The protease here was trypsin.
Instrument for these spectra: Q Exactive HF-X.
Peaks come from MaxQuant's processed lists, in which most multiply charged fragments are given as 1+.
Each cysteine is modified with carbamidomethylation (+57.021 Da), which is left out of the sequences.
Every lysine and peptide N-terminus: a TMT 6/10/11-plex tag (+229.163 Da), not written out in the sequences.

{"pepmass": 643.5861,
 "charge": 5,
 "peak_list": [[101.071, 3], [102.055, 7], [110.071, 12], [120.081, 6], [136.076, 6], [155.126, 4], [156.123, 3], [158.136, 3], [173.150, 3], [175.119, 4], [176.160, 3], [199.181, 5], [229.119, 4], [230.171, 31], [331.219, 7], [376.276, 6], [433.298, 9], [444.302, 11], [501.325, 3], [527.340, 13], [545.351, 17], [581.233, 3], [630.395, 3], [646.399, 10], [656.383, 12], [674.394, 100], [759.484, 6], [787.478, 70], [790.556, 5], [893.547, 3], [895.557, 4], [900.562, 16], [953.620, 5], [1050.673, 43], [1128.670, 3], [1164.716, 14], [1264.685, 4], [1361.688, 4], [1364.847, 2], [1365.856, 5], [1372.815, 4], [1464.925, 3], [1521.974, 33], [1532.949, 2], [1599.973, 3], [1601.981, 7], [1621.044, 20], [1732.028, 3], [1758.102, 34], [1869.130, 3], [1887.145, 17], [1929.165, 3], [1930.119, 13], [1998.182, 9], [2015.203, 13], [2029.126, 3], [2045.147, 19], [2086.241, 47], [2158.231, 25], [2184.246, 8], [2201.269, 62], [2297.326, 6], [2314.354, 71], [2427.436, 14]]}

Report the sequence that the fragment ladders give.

Taking the precursor at m/z 643.5861 with its charge of 5+, we get a neutral mass of 3212.894 Da.

y series, C-terminal residue first, counted from water plus a proton (19.018):
y1 376.276: +357.258 = K(+229.16)
y2 433.298: +57.022 = G
y3 790.556: +357.258 = K(+229.16)
y4 953.620: +163.064 = Y
y5 1050.673: +97.053 = P
y6 1164.716: +114.043 = N
y7 1521.974: +357.258 = K(+229.16)
y8 1621.044: +99.070 = V
y9 1758.102: +137.058 = H
y10 1887.145: +129.043 = E
y11 2015.203: +128.058 = Q
y12 2086.241: +71.038 = A
y13 2201.269: +115.028 = D
y14 2314.354: +113.085 = L/I
y15 2427.436: +113.082 = L/I
What is left from the last y ion to MH+: 786.47 = residues not identified by this step

With a proton (1.007) as the starting point, the b ladder from the N-terminus reads:
b1 331.219: +330.212 = T with the terminal +229.16
b2 444.302: +113.083 = L/I
b3 545.351: +101.049 = T
b4 674.394: +129.043 = E
b5 787.478: +113.084 = L/I
b6 900.562: +113.084 = L/I
b8 1128.670: +228.108 = possibly D + L/I, or E + V, or M + P

The peptide assignment is TLTELILDAQEHVKNPYKGK, for which the calculated mass is 3212.894 Da. The masses do not tell L from I, so that choice is not read from the ladders.

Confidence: 0.99
Assignments: 101.07 -> imm Q, 102.06 -> imm E, 110.07 -> imm H, 136.08 -> imm Y, 229.12 -> internal LD, 230.17 -> cleaved tag, 331.22 -> b(1)+, 376.28 -> y(1)+, 433.30 -> y(2)+, 444.30 -> b(2)+, 527.34 -> b(3)-H2O+, 545.35 -> b(3)+, 646.40 -> a(4)+, 656.38 -> b(4)-H2O+, 674.39 -> b(4)+, 759.48 -> a(5)+, 787.48 -> b(5)+, 790.56 -> y(3)+, 900.56 -> b(6)+, 953.62 -> y(4)+, 1050.67 -> y(5)+, 1128.67 -> b(8)+, 1164.72 -> y(6)+, 1521.97 -> y(7)+, 1621.04 -> y(8)+, 1758.10 -> y(9)+, 1869.13 -> y(10)-H2O+, 1887.15 -> y(10)+, 1998.18 -> y(11)-NH3+, 2015.20 -> y(11)+, 2086.24 -> y(12)+, 2184.25 -> y(13)-NH3+, 2201.27 -> y(13)+, 2297.33 -> y(14)-NH3+, 2314.35 -> y(14)+, 2427.44 -> y(15)+